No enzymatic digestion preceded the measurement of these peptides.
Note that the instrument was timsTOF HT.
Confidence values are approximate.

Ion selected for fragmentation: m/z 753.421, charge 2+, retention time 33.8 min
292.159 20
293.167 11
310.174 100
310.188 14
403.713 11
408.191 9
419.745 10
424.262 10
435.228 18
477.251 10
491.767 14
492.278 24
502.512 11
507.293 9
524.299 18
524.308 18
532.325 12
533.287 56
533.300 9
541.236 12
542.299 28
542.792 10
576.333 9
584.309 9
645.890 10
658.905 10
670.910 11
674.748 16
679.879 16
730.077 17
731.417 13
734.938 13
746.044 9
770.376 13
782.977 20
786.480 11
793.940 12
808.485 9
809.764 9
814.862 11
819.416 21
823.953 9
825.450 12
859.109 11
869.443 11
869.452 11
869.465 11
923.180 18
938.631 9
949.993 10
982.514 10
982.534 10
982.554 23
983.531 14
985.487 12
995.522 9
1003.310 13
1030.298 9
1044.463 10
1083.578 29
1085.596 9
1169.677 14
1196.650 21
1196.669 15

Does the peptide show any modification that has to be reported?
Reportable modification: yes; acetylation on the N-terminus.

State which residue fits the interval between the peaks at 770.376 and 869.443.
The gap equals 99.067 and corresponds to valine (V), which has a residue mass of 99.068.

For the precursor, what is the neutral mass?
Neutral mass: 1504.827 Da; formula: (m/z − 1.00728) × 2.

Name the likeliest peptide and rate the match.
- (ac)-ANSLRGEVLTLYK - 99%

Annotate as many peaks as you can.
m/z 310.174: y2+
m/z 524.308: y4+
m/z 584.309: b5+
m/z 770.376: b7+
m/z 869.443: b8+
m/z 435.228: b8++
m/z 982.534: b9+
m/z 491.767: b9++
m/z 1083.578: b10+
m/z 542.299: b10++
m/z 1196.669: b11+
m/z 533.287: b10-H2O++